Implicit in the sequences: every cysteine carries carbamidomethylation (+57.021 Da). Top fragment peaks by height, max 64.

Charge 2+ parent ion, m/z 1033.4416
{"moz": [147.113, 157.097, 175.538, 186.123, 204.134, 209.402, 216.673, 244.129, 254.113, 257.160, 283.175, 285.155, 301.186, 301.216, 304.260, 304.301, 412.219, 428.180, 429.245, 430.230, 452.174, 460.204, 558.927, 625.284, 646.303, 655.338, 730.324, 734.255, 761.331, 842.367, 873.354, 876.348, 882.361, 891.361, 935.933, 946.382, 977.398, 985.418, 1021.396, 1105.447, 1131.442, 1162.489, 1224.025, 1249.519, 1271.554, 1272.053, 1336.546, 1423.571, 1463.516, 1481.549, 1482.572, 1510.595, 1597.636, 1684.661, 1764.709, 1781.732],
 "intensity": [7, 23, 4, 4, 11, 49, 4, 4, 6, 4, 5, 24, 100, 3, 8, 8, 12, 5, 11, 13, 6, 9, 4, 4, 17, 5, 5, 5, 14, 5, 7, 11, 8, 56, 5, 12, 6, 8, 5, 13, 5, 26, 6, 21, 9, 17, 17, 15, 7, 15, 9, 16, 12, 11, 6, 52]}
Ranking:
#1 GVQPSSSSSSGAGTDDSEEPGK 0.99
PTMs: none
Elemental formula: C80H128N24O40
Share of listed intensity explained: 70%
Backbone bonds with an ion: 18 of 21
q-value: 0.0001
Species: Toxoplasma gondii
Fragment ions: y1 = 147.113; b2 = 157.097; y2-H2O = 186.123; y2 = 204.134; a3 = 257.160; y3-H2O = 283.175; b3 = 285.155; y3 = 301.186; y4-H2O = 412.219; y4 = 430.230; b7-H2O = 625.284; y6 = 646.303; b8 = 730.324; y7 = 761.331; y8 = 876.348; y19-H2O++ = 882.361; y19++ = 891.361; y20-H2O++ = 946.382; y9 = 977.398; y11 = 1105.447; y12 = 1162.489; y13 = 1249.519; y14 = 1336.546; y15 = 1423.571; y16 = 1510.595; y17 = 1597.636; y18 = 1684.661; y19-NH3 = 1764.709; y19 = 1781.732

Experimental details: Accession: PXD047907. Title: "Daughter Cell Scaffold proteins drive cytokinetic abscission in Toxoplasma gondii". Sample species: Toxoplasma gondii GT1. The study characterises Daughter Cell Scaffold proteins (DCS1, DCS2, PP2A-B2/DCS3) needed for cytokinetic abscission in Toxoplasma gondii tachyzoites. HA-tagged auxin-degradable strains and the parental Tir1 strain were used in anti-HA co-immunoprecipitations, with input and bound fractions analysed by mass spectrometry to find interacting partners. Sample conditions: material: tachyzoites. Digestion of the proteins employed trypsin. Measured on Q Exactive.